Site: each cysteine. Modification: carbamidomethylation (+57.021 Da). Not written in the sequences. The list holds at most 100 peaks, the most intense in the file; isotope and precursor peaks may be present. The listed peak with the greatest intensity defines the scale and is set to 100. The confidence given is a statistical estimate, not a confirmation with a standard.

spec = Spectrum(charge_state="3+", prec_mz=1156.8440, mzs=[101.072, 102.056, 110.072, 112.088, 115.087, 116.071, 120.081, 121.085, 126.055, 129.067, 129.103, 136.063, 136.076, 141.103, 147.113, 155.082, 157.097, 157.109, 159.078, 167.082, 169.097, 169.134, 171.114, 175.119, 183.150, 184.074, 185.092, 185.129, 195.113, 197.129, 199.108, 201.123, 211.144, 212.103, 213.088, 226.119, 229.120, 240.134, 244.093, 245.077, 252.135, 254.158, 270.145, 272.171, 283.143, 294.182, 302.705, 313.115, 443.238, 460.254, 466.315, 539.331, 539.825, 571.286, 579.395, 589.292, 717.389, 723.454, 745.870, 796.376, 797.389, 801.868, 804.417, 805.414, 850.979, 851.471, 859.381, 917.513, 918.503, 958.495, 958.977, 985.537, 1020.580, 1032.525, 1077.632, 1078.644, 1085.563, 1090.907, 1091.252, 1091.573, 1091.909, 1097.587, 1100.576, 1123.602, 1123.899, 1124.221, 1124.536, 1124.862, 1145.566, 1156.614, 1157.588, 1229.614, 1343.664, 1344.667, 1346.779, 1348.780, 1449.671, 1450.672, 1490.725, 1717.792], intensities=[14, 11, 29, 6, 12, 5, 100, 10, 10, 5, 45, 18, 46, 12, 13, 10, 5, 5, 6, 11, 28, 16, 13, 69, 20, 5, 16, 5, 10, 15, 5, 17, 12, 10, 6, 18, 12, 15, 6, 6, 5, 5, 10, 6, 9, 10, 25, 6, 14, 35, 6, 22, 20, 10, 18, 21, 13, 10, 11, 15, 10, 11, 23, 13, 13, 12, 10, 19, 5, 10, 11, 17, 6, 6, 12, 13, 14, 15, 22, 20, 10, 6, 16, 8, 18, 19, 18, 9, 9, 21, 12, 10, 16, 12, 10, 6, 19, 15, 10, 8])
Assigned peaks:
* 175.119 = y1
* 460.254 = y4
* 589.292 = y5
* 717.389 = y6
* 804.417 = y7
* 917.513 = y8
* 1032.525 = y9
* 254.158 = b2
* 466.315 = b4
* 579.395 = b5
* 723.454 = b7
* 985.537 = b9
* 1100.576 = b10
* 1229.614 = b11
* 1343.664 = b12
* 1490.725 = b13
* 745.870 = b13++
* 157.109 = y1-H2O
* 571.286 = y5-H2O
* 801.868 = y14-H3PO4++
* 859.381 = y15-H3PO4++
* 101.072 = immonium Q
* 102.056 = immonium E
* 112.088 = immonium R-NH3
* 120.081 = immonium F
* 136.076 = immonium Y
* 121.085 = immonium F 13C
* 805.414 = y7 13C
* 1344.667 = b12 13C
Leading candidate: RPVLLSGFDDENFYDS[Phospho]QDEEDLSKEGLDR (0.98)
Theoretical neutral mass: 3467.5042 Da
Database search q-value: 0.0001
Neutral mass: 3467.510 Da
Residues whose order the peaks leave open: R1-P2, V3-L4, S6-G7, F8-D9, Y14-E20, G26-D28

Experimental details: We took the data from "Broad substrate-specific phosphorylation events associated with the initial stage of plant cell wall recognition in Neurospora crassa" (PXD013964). Species sampled: Neurospora crassa. Sample conditions: strain: FGSC 2489; genotype: wild type; medium: Vogel's salts, pre-grown on 2% sucrose; treatment: D-xylose; dose: 2 mM; time: 2 minute; extract: IMAC phosphopeptide enrichment. Protein cleavage by trypsin. What were the spectra measured on? Q Exactive.